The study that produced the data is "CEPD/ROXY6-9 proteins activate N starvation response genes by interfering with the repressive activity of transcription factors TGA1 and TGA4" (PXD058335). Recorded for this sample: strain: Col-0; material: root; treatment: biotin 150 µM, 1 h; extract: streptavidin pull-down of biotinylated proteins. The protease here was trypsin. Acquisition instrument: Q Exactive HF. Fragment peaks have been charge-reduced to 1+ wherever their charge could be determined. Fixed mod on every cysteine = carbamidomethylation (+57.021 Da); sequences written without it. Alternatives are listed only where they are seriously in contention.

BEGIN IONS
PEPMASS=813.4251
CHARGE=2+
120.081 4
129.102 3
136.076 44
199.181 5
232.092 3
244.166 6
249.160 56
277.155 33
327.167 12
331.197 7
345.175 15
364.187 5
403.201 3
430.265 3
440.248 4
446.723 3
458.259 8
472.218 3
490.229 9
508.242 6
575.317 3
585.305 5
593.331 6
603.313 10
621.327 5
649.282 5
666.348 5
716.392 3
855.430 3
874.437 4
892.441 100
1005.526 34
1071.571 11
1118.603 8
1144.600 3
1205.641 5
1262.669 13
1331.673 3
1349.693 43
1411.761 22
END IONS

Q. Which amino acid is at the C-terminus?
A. Lysine (K).

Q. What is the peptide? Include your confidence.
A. YLSGSIIPESTFSPK
Estimated probability: 99%

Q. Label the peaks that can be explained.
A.
120.081,immonium F
129.102,y1-H2O
136.076,immonium Y
232.092,int. SGS
244.166,y2
249.160,a2
277.155,b2
331.197,y3
345.175,int. LSGS
364.187,b3
403.201,b4-H2O
446.723,y8++
490.229,b5-H2O
508.242,b5
593.331,a6
621.327,b6
649.282,int. PESTFS
666.348,y6
716.392,b7-H2O
874.437,y8-H2O
892.441,y8
1005.526,y9
1118.603,y10
1205.641,y11
1262.669,y12
1331.673,y13-H2O
1349.693,y13

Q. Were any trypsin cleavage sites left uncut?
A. None were missed.

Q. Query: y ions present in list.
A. y2, y3, y6, y8, y9, y10, y11, y12 and y13.

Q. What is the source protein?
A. Protein kinase domain-containing protein (At5g14720, A0A384KAM9), residues 479 to 493; number of other genes with the same peptide: 2.